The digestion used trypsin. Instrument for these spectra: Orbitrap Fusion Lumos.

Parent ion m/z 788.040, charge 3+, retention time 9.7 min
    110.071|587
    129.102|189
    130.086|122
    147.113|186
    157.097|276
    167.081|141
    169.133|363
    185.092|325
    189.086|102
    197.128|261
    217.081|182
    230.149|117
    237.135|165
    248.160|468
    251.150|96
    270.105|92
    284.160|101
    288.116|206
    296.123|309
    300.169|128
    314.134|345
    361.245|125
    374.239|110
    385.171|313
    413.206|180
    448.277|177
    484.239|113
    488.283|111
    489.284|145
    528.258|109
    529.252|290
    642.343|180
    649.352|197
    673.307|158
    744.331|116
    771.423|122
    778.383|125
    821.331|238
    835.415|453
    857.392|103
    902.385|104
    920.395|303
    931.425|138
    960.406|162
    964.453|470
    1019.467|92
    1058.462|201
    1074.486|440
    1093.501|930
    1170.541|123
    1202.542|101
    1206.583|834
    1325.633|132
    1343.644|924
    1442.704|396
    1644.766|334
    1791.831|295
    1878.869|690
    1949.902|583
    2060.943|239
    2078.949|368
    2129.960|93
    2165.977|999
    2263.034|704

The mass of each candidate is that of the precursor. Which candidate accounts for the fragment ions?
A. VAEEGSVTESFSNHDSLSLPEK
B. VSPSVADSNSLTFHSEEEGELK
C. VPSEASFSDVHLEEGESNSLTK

Selected: C, VPSEASFSDVHLEEGESNSLTK. Matched b and y ions: 2 for A, 7 for B and 25 for C.

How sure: firm
Peak annotations:
- 2165.977: y(20)
- 1093.501: y(10)
- 1343.644: y(12)
- 1206.583: y(11)
- 2263.034: y(21)
- 1878.869: y(17)
- 110.071: immonium H
- 1949.902: y(18)
- 964.453: y(9)
- 248.160: y(2)
- 835.415: y(8)
- 1074.486: y(20)-18^2+
- 1442.704: y(13)
- 2078.949: y(19)
- 169.133: a(2)
- 314.134: internal-PSE
- 1644.766: y(15)
- 185.092: internal-PS
- 385.171: internal-PSEA
- 296.123: internal-PSE-18
- 920.395: b(9)
- 1791.831: y(16)
- 157.097: internal-PS-28
- 197.128: b(2)
- 2060.943: y(19)-18
- 288.116: internal-SEA
- 649.352: y(6)
- 129.102: y(1)-18
- 147.113: y(1)
- 217.081: internal-SE
- 413.206: b(4)
- 448.277: y(4)
- 237.135: internal-VH
- 167.081: internal-PS-18
- 931.425: y(17)-17^2+
- 1325.633: y(12)-18
- 361.245: y(3)
- 130.086: y(1)-17
- 230.149: y(2)-18
- 484.239: b(5)
- 902.385: b(9)-18
- 857.392: b(16)^2+
- 189.086: internal-SE-28
- 284.160: b(3)
- 251.150: internal-HL
- 1019.467: b(10)